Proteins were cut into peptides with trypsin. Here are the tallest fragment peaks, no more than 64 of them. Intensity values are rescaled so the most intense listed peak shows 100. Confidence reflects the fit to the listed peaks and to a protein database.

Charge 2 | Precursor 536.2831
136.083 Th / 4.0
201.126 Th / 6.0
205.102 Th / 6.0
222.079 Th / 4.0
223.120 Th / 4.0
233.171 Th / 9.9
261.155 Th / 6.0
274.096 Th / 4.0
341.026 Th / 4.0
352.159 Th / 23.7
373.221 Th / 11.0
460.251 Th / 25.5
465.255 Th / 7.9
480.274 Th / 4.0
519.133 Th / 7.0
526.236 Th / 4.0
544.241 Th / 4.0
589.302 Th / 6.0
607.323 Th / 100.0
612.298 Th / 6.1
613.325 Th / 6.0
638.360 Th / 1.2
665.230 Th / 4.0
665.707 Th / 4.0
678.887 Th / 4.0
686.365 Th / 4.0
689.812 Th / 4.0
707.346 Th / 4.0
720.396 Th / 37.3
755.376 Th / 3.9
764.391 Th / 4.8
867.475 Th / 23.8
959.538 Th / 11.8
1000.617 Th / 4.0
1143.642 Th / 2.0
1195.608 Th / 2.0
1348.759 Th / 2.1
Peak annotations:
205.102	b(2)
352.159	b(3)
373.221	y(3)
460.251	y(4)
465.255	b(4)
589.302	y(5)-H2O
607.323	y(5)
612.298	b(5)
720.396	y(6)
867.475	y(7)
Interpretation: GFFLFSPTR
Certainty: 0.99
Formula: C53H74N12O12
Calculated monoisotopic mass: 1070.5549 Da
Share of listed intensity explained: 67%
Backbone bonds with an ion: 5 of 8
Observed mass: 1070.552 Da
Residues whose order the peaks leave open: G1-F2, P7-R9